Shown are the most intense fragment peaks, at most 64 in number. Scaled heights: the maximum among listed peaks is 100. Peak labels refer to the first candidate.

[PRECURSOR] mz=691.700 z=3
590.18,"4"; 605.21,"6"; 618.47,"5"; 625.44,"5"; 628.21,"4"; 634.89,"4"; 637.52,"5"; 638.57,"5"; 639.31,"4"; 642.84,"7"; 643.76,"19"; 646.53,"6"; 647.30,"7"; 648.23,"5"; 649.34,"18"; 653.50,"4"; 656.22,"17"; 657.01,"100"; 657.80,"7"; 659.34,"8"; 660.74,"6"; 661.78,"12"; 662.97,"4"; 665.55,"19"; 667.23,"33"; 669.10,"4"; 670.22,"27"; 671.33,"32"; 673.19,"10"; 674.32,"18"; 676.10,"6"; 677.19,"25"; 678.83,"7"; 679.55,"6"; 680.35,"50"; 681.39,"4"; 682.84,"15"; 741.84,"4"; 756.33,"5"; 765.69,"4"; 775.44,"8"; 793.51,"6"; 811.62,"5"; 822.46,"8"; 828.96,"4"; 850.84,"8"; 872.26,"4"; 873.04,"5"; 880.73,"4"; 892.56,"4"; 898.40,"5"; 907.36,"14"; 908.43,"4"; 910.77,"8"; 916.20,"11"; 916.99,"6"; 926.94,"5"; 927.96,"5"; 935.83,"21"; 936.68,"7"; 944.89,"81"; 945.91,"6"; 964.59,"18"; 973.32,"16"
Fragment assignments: {"674.32": "b6-H2O", "916.20": "y16^2", "944.89": "y17^2"}
Best candidate: K(cam)GSSFQTVSALHRENLNK (40%); alternatively (cam)-KGSSFQTVSALHRENLNK (15%); alternatively none of these (45%)
The fragments leave the site open.

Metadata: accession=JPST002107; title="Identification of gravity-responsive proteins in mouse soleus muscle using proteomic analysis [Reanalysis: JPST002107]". Material from Mus musculus was analysed. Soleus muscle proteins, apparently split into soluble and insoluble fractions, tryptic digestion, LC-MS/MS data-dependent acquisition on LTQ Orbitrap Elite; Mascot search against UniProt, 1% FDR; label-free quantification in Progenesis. Sample details: strain: C57BL/6J; material: soleus muscle; treatment: hindlimb unloading. The enzyme used for digestion was trypsin. Data were collected on LTQ Orbitrap Elite. Fragment masses are of low resolution, good to about 0.5 m/z.